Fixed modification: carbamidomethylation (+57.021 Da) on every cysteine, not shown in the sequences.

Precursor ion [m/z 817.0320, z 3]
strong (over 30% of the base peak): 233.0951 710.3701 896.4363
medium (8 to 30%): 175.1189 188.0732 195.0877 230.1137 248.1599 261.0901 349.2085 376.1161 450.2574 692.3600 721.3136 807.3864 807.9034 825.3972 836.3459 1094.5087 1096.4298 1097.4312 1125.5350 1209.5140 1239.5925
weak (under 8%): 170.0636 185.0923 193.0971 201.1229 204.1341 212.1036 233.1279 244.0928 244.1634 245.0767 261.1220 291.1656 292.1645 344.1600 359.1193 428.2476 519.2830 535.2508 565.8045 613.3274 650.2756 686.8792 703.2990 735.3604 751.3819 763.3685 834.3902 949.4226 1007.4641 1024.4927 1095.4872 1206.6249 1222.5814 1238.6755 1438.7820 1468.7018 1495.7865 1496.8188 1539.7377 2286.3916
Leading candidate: MEDAGDYKADINTQADPYTTTK isolated at M+1
Match confidence: 90%
Backbone bonds with an ion: 13 of 21 | Stretches of unproven order: M1-E2, A4-D10, T21-K22
Fragment matches: 248.1599 y2, 349.2085 y3, 450.2574 y4, 613.3274 y5, 710.3701 y6, 825.3972 y7, 896.4363 y8, 1024.4927 y9, 1125.5350 y10, 1239.5925 y11, 1094.5087 y20++, 261.0901 b2, 376.1161 b3, 1096.4298 b10, 1209.5140 b11, 692.3600 y6-H2O, 807.3864 y7-H2O, 1007.4641 y9-NH3, 1222.5814 y11-NH3, 233.0951 a2, 212.1036 internal-TQ-H2O, 230.1137 internal-TQ, 233.1279 internal-PY-CO, 244.0928 internal-DAG, 245.0767 internal-ED, 261.1220 internal-PY, 292.1645 internal-YK, 359.1193 internal-DAGD, 428.2476 internal-KADI, 1097.4312 b10 13C

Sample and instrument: organism=Homo sapiens. Recorded for this sample: clinical group: rheumatoid arthritis; material: CD19+ B cells; treatment: tocilizumab; time: 4 months; method: LC-MS/MS Q Exactive. The proteins were cleaved with trypsin. Fragmentation type: HCD.